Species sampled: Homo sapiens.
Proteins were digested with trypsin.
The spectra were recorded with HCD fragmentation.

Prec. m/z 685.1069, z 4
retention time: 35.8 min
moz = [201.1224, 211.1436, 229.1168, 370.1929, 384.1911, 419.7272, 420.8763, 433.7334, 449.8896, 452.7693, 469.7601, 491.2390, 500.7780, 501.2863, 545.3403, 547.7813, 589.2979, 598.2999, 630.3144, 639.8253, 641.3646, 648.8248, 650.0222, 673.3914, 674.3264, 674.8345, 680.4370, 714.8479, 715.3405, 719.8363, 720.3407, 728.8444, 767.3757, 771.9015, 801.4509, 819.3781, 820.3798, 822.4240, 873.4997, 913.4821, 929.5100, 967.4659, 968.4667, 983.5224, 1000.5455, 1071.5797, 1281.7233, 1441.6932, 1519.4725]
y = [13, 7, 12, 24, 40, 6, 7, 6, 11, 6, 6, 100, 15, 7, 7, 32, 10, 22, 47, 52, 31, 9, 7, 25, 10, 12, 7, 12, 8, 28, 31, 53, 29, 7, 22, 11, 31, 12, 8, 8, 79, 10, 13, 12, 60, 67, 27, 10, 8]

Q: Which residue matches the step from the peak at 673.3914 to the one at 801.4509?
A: Observed difference: 128.0595. Matching residue: glutamine (Q). Residue mass: 128.0586.

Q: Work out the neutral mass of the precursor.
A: (m/z − 1.00728) × 4 = 2736.398 Da.

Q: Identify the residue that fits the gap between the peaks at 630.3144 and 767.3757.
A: With a residue mass of 137.0589, histidine (H) matches the gap of 137.0613.

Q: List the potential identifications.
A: TRVTGDHVDLTTC(cam)PLAAGAQQEKLR
Reliability: 99%

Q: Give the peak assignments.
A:
internal VT: 201.1224
internal PL: 211.1436
internal DL: 229.1168
b7++: 384.1911
b9++: 491.2390
y9++: 500.7780
y4: 545.3403
b10++: 547.7813
b11-H2O++: 589.2979
b11++: 598.2999
b6: 630.3144
b12-H2O++: 639.8253
y12++: 641.3646
b12++: 648.8248
y5: 673.3914
b13-H2O++: 719.8363
b13-NH3++: 720.3407
b13++: 728.8444
b7: 767.3757
y14++: 771.9015
y6: 801.4509
y15++: 822.4240
y8: 929.5100
y9-NH3: 983.5224
y9: 1000.5455
y10: 1071.5797
y12: 1281.7233

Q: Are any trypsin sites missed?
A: Yes; the enzyme missed 2, after R2 and K23.